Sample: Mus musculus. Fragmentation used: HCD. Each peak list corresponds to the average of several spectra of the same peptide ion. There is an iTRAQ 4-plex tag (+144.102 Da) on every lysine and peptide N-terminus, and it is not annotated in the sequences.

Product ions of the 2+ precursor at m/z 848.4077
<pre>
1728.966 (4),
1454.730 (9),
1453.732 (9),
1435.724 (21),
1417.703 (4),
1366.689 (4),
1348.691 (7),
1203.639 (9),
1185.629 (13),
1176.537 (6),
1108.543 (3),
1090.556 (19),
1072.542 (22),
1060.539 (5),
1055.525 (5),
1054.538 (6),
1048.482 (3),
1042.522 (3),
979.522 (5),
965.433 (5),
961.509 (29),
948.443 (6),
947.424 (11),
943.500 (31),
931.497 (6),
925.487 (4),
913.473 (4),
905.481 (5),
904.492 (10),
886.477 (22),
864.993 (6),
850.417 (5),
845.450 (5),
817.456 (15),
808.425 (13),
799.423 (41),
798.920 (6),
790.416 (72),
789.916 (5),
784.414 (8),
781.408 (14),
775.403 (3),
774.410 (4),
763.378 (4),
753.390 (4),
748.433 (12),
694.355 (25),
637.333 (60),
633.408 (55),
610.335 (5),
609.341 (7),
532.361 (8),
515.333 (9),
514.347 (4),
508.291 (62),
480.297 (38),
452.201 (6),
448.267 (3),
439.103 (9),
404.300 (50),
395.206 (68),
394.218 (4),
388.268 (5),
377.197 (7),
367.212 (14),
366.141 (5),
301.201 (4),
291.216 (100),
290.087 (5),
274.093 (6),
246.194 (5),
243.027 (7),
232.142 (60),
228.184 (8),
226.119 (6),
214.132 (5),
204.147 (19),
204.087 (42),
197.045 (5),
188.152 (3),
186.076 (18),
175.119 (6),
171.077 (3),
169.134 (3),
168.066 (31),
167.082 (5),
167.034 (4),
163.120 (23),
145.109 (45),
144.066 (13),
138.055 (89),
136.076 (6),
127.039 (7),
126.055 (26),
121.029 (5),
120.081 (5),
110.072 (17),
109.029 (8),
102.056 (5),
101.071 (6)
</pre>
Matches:
1. SYLEGSS(+79.97)DTQLK (confidence 95%)
PTMs: phosphorylation on S7
Monoisotopic mass: 1694.8008 Da
Matched intensity: 52%
Bond coverage: 10 of 11
Protein match: Probable ATP-dependent RNA helicase DDX20 (Ddx20, Q9JJY4)
Residues: 673-684
Protein's organism: Mus musculus
Fragment matches: y1 = 291.216 | b2 = 395.206 | b3 = 508.291 | b1 = 232.142 | b4 = 637.333 | y4 = 633.408 | y2 = 404.300 | intact tag = 145.109 | precursor-H3PO4++ = 799.423 | a3 = 480.297 | y8-H3PO4 = 961.509 | b5 = 694.355 | y9-H3PO4 = 1090.556 | a1 = 204.147 | y6-H3PO4 = 817.456 | a2 = 367.212 | y5 = 748.433 | y7-H3PO4 = 904.492 | y3-NH3 = 515.333 | y10-H3PO4 = 1203.639 | y3 = 532.361 | a4 = 609.341 | b2-H2O = 377.197 | immonium Y = 136.076 | immonium Q = 101.071 | b8-H3PO4 = 965.433 | immonium E = 102.056 | b7-H3PO4 = 850.417 | a4 13C = 610.335 | y7-H3PO4 13C = 905.481 | b6-H2O = 763.378 | y3-H2O = 514.347